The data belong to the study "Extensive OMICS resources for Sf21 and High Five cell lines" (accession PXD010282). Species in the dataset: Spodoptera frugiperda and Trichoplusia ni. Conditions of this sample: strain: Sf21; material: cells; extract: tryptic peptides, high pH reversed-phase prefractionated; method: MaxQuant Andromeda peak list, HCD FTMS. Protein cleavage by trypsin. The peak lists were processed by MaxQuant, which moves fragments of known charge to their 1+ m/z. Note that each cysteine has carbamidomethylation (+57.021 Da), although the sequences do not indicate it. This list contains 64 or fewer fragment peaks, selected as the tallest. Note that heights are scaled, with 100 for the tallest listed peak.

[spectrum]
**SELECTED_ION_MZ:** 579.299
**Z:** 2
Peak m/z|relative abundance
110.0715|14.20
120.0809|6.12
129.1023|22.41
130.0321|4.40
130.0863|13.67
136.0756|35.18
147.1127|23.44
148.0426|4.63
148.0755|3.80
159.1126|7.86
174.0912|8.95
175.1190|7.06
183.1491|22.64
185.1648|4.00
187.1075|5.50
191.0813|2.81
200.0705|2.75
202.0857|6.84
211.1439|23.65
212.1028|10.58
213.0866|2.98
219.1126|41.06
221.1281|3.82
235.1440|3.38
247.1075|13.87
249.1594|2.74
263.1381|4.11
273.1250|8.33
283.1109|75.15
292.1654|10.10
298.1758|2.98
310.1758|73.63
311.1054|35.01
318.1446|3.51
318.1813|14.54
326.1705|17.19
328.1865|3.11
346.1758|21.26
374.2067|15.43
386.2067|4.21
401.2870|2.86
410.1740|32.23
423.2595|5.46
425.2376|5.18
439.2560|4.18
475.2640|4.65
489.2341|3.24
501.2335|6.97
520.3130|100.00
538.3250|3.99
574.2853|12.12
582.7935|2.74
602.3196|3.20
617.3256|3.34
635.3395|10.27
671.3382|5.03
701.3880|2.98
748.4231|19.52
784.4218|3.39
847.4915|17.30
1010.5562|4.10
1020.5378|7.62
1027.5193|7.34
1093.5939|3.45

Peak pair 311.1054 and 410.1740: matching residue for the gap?
Measured gap 99.0686 versus residue mass 99.0684: a match to valine (V).

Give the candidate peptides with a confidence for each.
M(+15.99)YVLDPIYK, probability 99%

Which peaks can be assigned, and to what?
129.1023 is y1-18, 130.0863 is y1-17, 136.0756 is imm(Y), 147.1127 is y1, 183.1491 is internal-PI-28, 211.1439 is internal-PI, 213.0866 is internal-DP, 235.1440 is internal-YV-28, 247.1075 is b2-64, 263.1381 is internal-YV, 283.1109 is a2, 292.1654 is y2-18, 310.1758 is y2, 311.1054 is b2, 326.1705 is internal-LDP, 328.1865 is internal-VLD, 346.1758 is b3-64, 374.2067 is internal-PIY, 410.1740 is b3, 423.2595 is y3, 425.2376 is internal-VLDP, 439.2560 is internal-LDPI, 489.2341 is internal-DPIY, 520.3130 is y4, 574.2853 is b5-64, 617.3256 is y5-18, 635.3395 is y5, 671.3382 is b6-64, 748.4231 is y6, 784.4218 is b7-64, 847.4915 is y7, 1010.5562 is y8

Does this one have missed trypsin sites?
No missed sites.